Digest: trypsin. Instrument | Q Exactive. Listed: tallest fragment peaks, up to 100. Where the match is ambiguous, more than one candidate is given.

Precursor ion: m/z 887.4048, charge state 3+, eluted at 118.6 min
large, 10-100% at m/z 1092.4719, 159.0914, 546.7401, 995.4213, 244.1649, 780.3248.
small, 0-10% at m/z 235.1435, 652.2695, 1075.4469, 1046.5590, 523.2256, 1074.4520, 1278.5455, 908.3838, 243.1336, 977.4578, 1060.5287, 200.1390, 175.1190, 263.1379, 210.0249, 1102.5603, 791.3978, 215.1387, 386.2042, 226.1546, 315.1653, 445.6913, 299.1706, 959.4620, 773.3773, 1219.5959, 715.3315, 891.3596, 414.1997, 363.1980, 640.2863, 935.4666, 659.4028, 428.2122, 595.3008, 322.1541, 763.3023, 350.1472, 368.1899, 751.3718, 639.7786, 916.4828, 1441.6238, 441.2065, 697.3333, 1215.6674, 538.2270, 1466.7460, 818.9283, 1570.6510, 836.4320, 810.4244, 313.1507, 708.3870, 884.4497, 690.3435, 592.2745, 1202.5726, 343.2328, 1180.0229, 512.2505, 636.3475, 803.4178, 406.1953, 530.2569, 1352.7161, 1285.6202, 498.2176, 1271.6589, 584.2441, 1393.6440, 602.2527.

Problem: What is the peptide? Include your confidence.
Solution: YVLGEQTWIEYWPSQQEC(cam)TSR [0.99]

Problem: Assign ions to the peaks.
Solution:
imm(W): 159.0914
y1: 175.1190
internal IE-CO: 215.1387
a2: 235.1435
internal IE: 243.1336
b2: 263.1379
internal PSQ: 313.1507
internal YW-CO: 322.1541
internal YW: 350.1472
y3: 363.1980
internal IEY: 406.1953
internal LGEQ: 428.2122
internal PSQQ: 441.2065
y7-H2O++: 445.6913
y8++: 498.2176
y4: 523.2256
internal TWIE: 530.2569
y9-NH3++: 538.2270
y9++: 546.7401
internal WIEY: 592.2745
y10++: 639.7786
y10++ 13C: 640.2863
y5: 652.2695
b6: 690.3435
y6-NH3: 763.3023
b7-H2O: 773.3773
y6: 780.3248
b7: 791.3978
y7-NH3: 891.3596
y7: 908.3838
b8-H2O: 959.4620
b8: 977.4578
y8: 995.4213
y9-H2O: 1074.4520
y9-NH3: 1075.4469
y9: 1092.4719
b10-NH3: 1202.5726
b10: 1219.5959
y10: 1278.5455
y11: 1441.6238
y12: 1570.6510

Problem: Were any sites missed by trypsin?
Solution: None.

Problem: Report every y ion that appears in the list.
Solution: y1, y3, y4, y5, y6, y7, y8, y9, y10, y11 and y12.

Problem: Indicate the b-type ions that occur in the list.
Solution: b2, b6, b7, b8 and b10.